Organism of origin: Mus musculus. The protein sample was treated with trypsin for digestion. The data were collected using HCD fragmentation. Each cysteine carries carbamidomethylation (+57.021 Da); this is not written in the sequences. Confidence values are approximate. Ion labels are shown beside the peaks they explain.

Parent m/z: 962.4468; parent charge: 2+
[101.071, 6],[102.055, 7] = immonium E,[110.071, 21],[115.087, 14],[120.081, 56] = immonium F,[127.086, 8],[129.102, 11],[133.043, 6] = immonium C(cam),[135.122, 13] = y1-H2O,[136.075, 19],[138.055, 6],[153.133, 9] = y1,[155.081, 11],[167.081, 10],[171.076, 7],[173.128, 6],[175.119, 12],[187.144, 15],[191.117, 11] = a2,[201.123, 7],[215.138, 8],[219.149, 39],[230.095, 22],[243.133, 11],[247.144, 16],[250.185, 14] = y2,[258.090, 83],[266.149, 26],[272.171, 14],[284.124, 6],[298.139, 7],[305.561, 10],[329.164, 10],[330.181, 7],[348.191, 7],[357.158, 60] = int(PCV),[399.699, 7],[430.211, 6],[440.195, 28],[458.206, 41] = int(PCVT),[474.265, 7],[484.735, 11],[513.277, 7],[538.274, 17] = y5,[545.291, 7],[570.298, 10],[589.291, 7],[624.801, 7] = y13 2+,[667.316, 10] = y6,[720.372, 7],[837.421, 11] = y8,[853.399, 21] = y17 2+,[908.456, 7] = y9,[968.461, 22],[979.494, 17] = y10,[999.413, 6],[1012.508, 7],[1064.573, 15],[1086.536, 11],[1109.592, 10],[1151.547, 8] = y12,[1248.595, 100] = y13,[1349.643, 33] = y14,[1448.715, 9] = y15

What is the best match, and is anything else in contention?
AFPCVTPGDAAGLEGCAPK[Label:13C(6)]
Probability correct: 90%
Alternatives: none in contention

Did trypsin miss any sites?
No site was missed.

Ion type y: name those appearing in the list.
y1, y2, y5, y6, y8, y9, y10, y12, y13, y14, y15 and y17.

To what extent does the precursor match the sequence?
The computed m/z is 962.4554; the error is therefore -8.9 ppm.

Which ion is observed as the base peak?
Ion y13 is the peak at m/z 1248.595: the last 13 residues (PGDAAGLEGCAPK), charge 1+.